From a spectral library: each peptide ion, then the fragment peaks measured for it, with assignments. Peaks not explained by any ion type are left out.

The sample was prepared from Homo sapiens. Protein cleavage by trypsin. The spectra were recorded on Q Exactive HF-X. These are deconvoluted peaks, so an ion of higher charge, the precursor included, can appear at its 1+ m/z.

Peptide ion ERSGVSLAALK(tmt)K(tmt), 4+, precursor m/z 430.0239
230.171[100] [tag ion]; 269.125[10] [b2-17]; 286.152[10] [b2]; 376.277[51] [y1]; 459.332[40] [y4^2]; 494.851[59] [y5^2]; 501.279[34] [a5]; 529.274[19] [b5];
588.312[26] [a6]; 598.296[50] [b6-18]; 616.307[51] [b6]; 701.396[25] [a7]; 729.391[17] [b7]; 733.535[53] [y2]; 846.620[67] [y3]; 1101.778[11] [y6]
ID confidence: secure